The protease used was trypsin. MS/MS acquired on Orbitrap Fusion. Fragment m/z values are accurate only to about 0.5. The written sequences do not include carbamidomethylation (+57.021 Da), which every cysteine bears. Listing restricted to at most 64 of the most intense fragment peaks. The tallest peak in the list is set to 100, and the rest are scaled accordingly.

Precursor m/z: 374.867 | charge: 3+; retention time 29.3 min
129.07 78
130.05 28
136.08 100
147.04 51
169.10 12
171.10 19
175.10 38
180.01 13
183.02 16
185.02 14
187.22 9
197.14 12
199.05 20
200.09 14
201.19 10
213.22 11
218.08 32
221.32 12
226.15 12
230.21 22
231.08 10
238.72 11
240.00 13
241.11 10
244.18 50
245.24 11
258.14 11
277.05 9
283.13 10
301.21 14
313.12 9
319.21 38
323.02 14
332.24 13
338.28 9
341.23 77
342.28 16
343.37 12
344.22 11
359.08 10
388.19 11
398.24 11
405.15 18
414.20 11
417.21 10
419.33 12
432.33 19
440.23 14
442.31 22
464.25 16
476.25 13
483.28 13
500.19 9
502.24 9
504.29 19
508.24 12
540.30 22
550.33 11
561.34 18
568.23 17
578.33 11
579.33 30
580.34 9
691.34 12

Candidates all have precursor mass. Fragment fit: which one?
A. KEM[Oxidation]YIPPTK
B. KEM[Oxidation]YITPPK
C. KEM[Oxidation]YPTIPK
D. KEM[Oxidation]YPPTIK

B, that is, KEM[Oxidation]YITPPK.

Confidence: 0.99
Peaks accounted for:
mz,ion
129.07,y1-H2O
136.08,immonium Y
147.04,y1
226.15,y2-H2O
244.18,y2
258.14,b2
341.23,y3
388.19,b3-NH3
405.15,b3
440.23,b7^2+
442.31,y4
568.23,b4